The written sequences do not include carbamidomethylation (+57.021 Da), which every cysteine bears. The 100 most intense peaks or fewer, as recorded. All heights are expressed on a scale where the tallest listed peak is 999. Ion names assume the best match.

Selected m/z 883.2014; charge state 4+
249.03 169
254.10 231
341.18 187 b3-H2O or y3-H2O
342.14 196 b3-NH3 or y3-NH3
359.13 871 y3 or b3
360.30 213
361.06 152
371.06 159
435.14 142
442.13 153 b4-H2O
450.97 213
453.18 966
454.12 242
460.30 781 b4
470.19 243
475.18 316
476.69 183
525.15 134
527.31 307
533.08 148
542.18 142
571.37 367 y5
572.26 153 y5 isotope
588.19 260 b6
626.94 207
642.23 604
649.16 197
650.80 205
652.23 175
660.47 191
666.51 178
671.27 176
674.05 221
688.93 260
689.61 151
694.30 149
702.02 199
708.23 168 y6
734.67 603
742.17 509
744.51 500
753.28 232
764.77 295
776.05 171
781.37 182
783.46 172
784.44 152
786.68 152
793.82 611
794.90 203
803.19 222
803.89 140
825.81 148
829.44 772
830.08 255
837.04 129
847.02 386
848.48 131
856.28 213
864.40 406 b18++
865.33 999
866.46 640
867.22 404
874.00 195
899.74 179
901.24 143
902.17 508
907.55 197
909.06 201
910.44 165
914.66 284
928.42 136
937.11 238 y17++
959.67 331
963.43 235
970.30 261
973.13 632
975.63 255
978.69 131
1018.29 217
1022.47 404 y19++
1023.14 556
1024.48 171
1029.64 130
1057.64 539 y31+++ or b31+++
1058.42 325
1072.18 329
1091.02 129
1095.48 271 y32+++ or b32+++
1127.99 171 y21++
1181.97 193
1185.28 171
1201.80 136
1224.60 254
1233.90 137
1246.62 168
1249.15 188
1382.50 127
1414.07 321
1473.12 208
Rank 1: NMITGAAQMDGAILVVAATDGPMPQTHEHVLLAR selected as M+1, 0.25; or NMITGAAQMDGAILVVAATDGPMPQ(+0.98)THEHVLLAR, 0.20; or another sequence or form, 0.55
Observed mass: 3528.776 Da (M+1 peak)

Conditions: Organism of origin: Cutibacterium granulosum DSM 20700. Digestion protease: trypsin. Fragmentation by CID; spectra measured on Orbitrap Fusion Lumos. Fragment m/z values are accurate only to about 0.5.